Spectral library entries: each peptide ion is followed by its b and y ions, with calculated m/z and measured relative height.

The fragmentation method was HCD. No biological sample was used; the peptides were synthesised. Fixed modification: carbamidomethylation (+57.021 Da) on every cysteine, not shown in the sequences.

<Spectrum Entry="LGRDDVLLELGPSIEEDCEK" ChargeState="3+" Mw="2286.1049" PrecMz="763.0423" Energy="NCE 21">
<mz>147.113 436.186 441.756 506.277 551.213 553.737 562.819 582.248 591.330 638.790 656.336 680.256 683.372 703.311 739.914 759.853 769.420 804.436 809.298 868.957 882.504 922.382 1009.414 1011.547 1106.467 1124.631 1163.489 1181.652 1276.573 1405.615</mz>
<int>2 1 7 53 4 100 34 45 63 25 3 7 8 8 5 4 13 7 22 2 10 7 3 31 78 22 50 36 9 3</int>
<annotation>"y1" "y3" "b8^2" "b9^2" "y4" "y9^2" "b10^2" "y10^2" "b11^2" "y11^2" "b6" "y5" "b13^2" "y12^2" "b14^2" "y13^2" "b7" "b15^2" "y6" "b16^2" "b8" "y7" "y8" "b9" "y9" "b10" "y10" "b11" "y11" "y12"</annotation>
</Spectrum>

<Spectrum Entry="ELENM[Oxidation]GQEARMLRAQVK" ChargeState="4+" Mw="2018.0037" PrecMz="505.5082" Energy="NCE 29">
<mz>147.113 243.134 358.218 401.233 443.919 462.926 511.938 536.824 549.952 592.966 601.345 630.661 665.375 693.885 767.403 824.424</mz>
<int>7 8 7 10 5 89 46 9 100 59 8 7 5 45 9 4</int>
<annotation>"y1" "b2" "y9^3" "y10^3" "y11^3" "y12^3" "y13^3" "y9^2" "y14^3" "y15^3" "y10^2" "y16^3" "y11^2" "y12^2" "y13^2" "y14^2"</annotation>
</Spectrum>

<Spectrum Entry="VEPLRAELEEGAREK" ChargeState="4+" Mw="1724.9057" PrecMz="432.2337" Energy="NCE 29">
<mz>147.113 229.118 280.661 345.182 409.704 432.257 466.246 467.588 499.939 503.294 542.953 560.315 644.336 689.358 700.878 818.400</mz>
<int>2 23 9 7 3 2 4 5 100 4 2 31 5 27 8 10</int>
<annotation>"y1" "b2" "y5^2" "y6^2" "y7^2" "y3" "y8^2" "y12^3" "y13^3" "y4" "y14^3" "y5" "y11^2" "y6" "y12^2" "y7"</annotation>
</Spectrum>